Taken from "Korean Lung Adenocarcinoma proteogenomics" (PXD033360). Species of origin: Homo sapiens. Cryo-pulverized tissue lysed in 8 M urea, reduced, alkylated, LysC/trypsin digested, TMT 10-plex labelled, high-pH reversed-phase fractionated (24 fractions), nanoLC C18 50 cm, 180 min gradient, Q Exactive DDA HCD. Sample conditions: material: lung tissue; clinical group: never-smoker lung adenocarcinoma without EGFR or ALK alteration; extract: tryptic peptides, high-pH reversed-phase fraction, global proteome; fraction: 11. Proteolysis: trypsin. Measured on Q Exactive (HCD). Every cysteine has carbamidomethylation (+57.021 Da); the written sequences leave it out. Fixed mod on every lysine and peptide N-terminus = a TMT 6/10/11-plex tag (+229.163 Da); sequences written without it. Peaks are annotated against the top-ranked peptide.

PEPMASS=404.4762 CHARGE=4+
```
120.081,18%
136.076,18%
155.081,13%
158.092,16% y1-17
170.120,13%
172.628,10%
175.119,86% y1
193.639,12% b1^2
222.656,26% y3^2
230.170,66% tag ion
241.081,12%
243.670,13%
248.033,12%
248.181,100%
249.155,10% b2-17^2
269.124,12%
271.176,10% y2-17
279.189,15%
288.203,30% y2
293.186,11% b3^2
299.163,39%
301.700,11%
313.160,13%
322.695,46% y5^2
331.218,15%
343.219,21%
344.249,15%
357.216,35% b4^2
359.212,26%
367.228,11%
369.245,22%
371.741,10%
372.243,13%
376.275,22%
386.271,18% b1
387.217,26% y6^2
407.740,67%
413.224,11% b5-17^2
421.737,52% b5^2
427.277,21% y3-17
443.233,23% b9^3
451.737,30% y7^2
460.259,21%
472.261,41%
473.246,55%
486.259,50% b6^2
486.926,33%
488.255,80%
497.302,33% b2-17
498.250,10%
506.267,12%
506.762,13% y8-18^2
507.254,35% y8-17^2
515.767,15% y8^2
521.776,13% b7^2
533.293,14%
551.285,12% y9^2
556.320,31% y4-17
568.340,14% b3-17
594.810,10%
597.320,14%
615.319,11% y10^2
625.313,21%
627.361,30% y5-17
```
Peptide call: RQAQEEAERLR
Reliability: 99%
Chemical formula: C63[13C]4H116N23[15N]O22
Calculated monoisotopic mass: 1613.8801 Da
Share of listed intensity explained: 49%
Bonds covered: 10 of 10
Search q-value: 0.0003
From protein: Plectin (PLEC, Q15149)
Location: 1627-1637
Neutral mass: 1613.876 Da
Order not shown by the fragments: none